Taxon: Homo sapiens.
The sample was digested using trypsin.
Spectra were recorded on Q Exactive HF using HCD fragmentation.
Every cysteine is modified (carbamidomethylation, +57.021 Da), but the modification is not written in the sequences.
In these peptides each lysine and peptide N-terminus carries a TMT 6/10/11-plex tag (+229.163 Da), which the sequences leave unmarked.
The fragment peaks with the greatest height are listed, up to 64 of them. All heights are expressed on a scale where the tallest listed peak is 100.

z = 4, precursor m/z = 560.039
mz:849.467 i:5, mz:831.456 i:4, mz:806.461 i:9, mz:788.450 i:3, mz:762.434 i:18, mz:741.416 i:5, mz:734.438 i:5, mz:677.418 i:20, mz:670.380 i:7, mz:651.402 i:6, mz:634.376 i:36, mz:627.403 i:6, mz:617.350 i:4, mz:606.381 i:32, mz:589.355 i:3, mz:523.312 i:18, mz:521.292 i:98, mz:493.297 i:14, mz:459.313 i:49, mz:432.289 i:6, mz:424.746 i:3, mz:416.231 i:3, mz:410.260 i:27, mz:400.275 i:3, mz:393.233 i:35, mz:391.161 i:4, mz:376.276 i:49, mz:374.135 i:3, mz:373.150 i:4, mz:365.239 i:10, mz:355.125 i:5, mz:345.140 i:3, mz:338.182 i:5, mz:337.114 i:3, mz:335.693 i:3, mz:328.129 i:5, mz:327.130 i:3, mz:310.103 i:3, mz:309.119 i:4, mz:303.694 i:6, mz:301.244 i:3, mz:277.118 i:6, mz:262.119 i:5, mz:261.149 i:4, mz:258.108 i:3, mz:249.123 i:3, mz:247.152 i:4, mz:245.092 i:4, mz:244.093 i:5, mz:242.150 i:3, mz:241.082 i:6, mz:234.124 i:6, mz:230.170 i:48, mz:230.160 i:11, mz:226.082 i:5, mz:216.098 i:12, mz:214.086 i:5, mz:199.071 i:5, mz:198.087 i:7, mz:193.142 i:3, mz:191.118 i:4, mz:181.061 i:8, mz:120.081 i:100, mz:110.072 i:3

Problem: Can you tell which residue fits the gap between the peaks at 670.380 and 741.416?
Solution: Delta = 71.036; match: alanine (A) (residue mass 71.037).

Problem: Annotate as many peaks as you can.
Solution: y1 +K = 376.276 | y2 +M[+15.9949] = 523.312 | y3 +F = 670.380 | y3(2+) = 335.693 | y4 +A = 741.416 | b1 +Y = 393.233 | b2 +Q = 521.292 | b3 +L = 634.376 | b4 +Q = 762.434 | b5 +S = 849.467 | y2-CH4SO = 459.313 | y3-CH4SO(2+) = 303.694 | y4-CH4SO = 677.418 | y5-CH4SO = 806.461 | b3-NH3 = 617.350 | b5-H2O = 831.456 | a1 = 365.239 | a2 = 493.297 | a3 = 606.381 | a4 = 734.438 | int QS-H2O = 198.087 | int QS = 216.098 | int EN-H2O = 226.082 | int NF-CO = 234.124 | int QL = 242.150 | int EN = 244.093 | int FE-CO = 249.123 | int QE = 258.108 | int NF = 262.119 | int FE = 277.118 | int SQE-H2O = 327.130 | int SQE = 345.140 | int ENF-H2O = 373.150 | int ENF = 391.161 | imm(F) = 120.081 | whole tag = 230.170

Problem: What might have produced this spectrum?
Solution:
1. YQLQSQENFEAFM[+15.9949]K - 99%

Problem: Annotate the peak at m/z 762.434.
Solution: That's b4 at m/z 762.434, in other words the first 4 residues (YQLQ), charge 1+.